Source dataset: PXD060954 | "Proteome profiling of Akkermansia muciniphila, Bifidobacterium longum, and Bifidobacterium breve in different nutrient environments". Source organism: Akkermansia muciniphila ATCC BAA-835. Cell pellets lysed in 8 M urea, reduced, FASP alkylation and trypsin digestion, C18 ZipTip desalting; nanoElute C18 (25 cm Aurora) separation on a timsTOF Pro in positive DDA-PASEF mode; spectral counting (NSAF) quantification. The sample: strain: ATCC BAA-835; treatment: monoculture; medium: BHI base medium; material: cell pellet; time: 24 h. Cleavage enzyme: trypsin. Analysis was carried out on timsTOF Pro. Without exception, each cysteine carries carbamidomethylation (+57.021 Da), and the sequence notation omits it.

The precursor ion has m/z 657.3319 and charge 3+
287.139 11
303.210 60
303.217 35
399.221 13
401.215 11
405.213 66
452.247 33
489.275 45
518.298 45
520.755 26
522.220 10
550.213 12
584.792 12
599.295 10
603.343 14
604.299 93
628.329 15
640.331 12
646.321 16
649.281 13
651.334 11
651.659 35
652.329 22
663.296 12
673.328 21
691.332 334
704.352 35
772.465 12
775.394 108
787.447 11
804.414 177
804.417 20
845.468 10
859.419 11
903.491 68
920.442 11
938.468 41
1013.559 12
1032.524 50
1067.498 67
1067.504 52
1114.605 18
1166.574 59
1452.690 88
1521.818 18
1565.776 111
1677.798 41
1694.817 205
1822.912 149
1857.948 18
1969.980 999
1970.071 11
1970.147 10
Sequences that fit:
#1 FKELGEAYEVLSDADKR [high, 99%]
Modifications: none
Formula: C87H136N22O30
Source protein: Chaperone protein DnaJ (dnaJ, B2UL09)
Position in protein: 47-63
Taxon: Akkermansia muciniphila
Precursor neutral mass: 1968.974 Da
Order not shown by the fragments: G5-E6, A14-D15, K16-R17
Labelled peaks: 303.217 y2, 401.215 y3-NH3, 405.213 b3, 452.247 y8^2, 489.275 y4, 518.298 b4, 604.299 y5, 640.331 b11^2, 651.334 precursor-H2O^3, 651.659 precursor-NH3^3, 673.328 y6-H2O, 691.332 y6, 704.352 b6, 775.394 b7, 804.417 y7, 903.491 y8, 920.442 b8-H2O, 938.468 b8, 1032.524 y9, 1067.504 b9, 1166.574 b10, 1452.690 y13, 1565.776 y14, 1677.798 y15-NH3, 1694.817 y15, 1822.912 y16, 1969.980 precursor
Likely also present: VTTPEAISIVER [z=2] - 399.221 b4, 603.343 y5, 1013.559 y9, 1114.605 y10